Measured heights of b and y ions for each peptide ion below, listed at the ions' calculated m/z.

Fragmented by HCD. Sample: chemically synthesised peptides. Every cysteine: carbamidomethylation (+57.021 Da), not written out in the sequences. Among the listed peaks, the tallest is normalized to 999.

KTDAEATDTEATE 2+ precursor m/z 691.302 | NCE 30
148.060 [40] "y1"
230.150 [80] "b2"
249.108 [380] "y2"
345.177 [120] "b3"
416.214 [160] "b4"
416.688 [130] "b8^2"
467.212 [100] "b9^2"
545.257 [490] "b5"
567.251 [340] "b11^2"
616.294 [490] "b6"
717.341 [80] "b7"
832.368 [679] "b8"
933.416 [110] "b9"
1133.496 [999] "b11"

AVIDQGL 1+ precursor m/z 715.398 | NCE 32
132.102 [247] "y1"
171.113 [999] "b2"
284.197 [376] "b3"
317.182 [529] "y3"
399.224 [400] "b4"
432.209 [329] "y4"
527.282 [188] "b5"
584.304 [129] "b6"

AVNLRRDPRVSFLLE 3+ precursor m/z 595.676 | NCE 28
148.060 [120] "y1"
261.145 [80] "y2"
413.238 [999] "b7^2"
706.399 [20] "b12^2"
762.942 [100] "b13^2"
819.484 [60] "b14^2"
960.551 [140] "y8"